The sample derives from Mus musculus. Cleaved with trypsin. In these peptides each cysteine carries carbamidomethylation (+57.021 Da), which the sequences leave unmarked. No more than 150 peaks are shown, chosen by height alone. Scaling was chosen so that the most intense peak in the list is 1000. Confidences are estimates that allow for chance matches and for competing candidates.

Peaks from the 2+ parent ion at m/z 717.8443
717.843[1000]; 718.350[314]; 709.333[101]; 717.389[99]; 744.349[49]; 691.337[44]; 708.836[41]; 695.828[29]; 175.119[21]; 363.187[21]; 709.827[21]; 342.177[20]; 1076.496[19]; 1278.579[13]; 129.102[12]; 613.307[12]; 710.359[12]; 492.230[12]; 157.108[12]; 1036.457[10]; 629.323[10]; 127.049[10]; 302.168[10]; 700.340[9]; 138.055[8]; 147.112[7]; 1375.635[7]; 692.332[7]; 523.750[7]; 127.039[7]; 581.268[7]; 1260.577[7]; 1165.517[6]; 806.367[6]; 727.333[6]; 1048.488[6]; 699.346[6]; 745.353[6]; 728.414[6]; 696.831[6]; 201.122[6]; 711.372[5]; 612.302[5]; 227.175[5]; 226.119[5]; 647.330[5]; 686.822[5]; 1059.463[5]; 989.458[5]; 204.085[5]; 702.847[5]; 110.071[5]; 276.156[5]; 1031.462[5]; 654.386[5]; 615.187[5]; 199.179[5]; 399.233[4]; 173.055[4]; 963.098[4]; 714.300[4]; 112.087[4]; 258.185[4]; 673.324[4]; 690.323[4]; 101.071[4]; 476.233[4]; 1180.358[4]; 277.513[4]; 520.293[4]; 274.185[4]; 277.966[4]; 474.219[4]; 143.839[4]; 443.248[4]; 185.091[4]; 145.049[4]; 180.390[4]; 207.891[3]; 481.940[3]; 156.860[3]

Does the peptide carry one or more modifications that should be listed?
No, none.

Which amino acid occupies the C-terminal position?
Arginine (R)

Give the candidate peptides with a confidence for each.
RLETEDTSGSPSR, 99%

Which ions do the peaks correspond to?
717.843 p^2, 718.350 p^2 13C, 709.333 p-17^2, 744.349 b6, 691.337 y7, 708.836 p-18^2, 175.119 y1, 342.177 y3-17, 1076.496 b10, 1278.579 y12, 157.108 y1-18, 1036.457 y10, 629.323 b5, 1260.577 b12, 1165.517 y11, 806.367 y8, 727.333 b6-17, 1048.488 a10, 745.353 b6 13C, 612.302 b5-17, 1059.463 b10-17, 989.458 b9, 399.233 b3, 112.087 imm. R-17, 673.324 y7-18, 185.091 internal SP

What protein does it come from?
Lamin-B2 (Lmnb2, P21619), residues 418 to 430.

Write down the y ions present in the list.
y1, y7, y8, y10, y11 and y12.